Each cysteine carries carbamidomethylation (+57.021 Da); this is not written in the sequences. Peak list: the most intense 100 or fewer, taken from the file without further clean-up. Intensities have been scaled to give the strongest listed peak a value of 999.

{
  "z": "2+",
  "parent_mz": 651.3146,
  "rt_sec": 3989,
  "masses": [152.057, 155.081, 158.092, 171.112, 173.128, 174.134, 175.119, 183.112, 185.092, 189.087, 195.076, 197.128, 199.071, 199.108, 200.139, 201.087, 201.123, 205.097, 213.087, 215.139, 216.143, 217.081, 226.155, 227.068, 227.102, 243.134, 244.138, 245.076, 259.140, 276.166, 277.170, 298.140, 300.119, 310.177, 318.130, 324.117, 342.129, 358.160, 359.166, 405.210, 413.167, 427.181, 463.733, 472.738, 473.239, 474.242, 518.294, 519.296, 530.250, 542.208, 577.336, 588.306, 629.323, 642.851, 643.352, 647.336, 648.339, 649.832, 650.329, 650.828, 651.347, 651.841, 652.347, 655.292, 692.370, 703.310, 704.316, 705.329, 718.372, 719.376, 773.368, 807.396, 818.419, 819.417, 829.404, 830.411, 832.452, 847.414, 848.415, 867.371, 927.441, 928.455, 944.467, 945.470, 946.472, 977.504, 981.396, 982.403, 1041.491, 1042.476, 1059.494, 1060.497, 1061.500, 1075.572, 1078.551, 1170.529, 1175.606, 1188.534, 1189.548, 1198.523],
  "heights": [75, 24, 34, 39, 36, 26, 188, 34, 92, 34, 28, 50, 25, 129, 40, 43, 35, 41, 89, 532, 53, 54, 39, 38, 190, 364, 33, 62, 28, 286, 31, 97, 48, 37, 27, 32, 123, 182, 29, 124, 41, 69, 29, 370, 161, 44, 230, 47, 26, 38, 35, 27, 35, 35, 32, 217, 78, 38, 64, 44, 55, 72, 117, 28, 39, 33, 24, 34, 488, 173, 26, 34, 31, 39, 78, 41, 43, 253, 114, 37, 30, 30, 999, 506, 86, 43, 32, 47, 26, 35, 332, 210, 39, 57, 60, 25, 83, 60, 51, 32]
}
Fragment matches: 158.092 y1-NH3; 175.119 y1; 185.092 DP-CO internal; 199.108 PE-CO internal; 201.087 EA internal; 213.087 DP internal; 215.139 a2; 216.143 a2 13C; 217.081 ED-CO internal; 227.068 ED-H2O internal; 227.102 PE internal; 243.134 b2; 244.138 b2 13C; 245.076 ED internal; 259.140 y2-NH3; 276.166 y2; 277.170 y2 13C; 298.140 PEA internal; 324.117 EDP-H2O internal; 342.129 EDP internal; 358.160 b3; 359.166 b3 13C; 405.210 y3; 413.167 DPEA internal; 427.181 PEAE internal; 463.733 y8-H2O 2+; 472.738 y8 2+; 473.239 y8 2+ 13C; 518.294 y4; 519.296 y4 13C; 530.250 y9 2+; 629.323 y5-H2O; 647.336 y5; 648.339 y5 13C; 655.292 b6; 718.372 y6; 719.376 y6 13C; 829.404 y7-H2O; 830.411 y7-H2O 13C; 847.414 y7; 848.415 y7 13C; 927.441 y8-NH3; 944.467 y8; 945.470 y8 13C; 946.472 y8 13C2; 1041.491 y9-H2O; 1042.476 y9-NH3; 1059.494 y9; 1060.497 y9 13C; 1061.500 y9 13C2; 1170.529 y10-H2O; 1188.534 y10; 1189.548 y10 13C
Possible sequences:
1. LEDPEAEIETR - very strong, 99%
Mods: none | Calculated mass: 1300.6147 Da | Error: -0.0 ppm | Backbone bonds with an ion: 10 of 10 | Source protein: Transcriptional regulator, LacI family (SPO3684, Q5LM80) | Residues whose order the peaks leave open: none

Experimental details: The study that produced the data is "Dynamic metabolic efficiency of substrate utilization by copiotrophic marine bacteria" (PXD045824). Species listed for the study: Alteromonas macleodii and Ruegeria pomeroyi DSS-3. Enzymatic digestion was performed using trypsin. Mass spectrometer: Orbitrap Fusion.